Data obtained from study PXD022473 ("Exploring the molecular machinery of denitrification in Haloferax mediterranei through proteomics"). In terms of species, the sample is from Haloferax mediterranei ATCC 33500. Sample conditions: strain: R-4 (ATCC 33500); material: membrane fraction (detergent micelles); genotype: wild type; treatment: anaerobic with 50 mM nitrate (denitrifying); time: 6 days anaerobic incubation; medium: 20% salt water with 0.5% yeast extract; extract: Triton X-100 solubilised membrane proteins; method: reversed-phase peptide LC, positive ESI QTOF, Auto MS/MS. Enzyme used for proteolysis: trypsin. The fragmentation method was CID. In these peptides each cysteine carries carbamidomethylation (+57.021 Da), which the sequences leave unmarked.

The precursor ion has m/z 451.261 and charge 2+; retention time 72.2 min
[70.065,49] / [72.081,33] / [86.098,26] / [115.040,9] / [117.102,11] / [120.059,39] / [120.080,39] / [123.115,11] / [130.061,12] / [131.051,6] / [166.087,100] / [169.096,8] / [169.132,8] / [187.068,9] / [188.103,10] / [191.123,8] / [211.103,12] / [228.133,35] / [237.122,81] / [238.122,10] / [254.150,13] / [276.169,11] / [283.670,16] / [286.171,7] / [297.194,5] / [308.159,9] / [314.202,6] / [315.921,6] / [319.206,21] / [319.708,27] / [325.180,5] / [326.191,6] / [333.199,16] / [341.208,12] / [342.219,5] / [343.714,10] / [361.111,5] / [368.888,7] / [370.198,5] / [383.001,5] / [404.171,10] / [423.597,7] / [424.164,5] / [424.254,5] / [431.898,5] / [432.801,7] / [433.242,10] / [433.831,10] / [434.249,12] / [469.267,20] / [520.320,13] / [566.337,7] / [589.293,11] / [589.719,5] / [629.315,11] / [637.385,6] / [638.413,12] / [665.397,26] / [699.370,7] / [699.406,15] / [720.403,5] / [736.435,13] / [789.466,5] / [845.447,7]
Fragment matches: [(70.065, "imm P"), (72.081, "imm V"), (86.098, "imm L/I"), (120.080, "imm F"), (166.087, "y1"), (228.133, "b2"), (237.122, "y2"), (433.242, "y4"), (566.337, "b5"), (665.397, "b6"), (736.435, "b7")]
Best hit: VQLQPVAF
Reliability: 98%
Also possible: none
Modified residues: none
Molecular formula: C43H68N10O11
Calculated monoisotopic mass: 900.5069 Da
Bonds covered: 5 of 7
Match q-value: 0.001
Protein: Small ribosomal subunit protein eS1 (rps3AR, I3R3R3)
Protein positions: 114-121
Observed mass: 900.507 Da
Specificity: one end was not made by the enzyme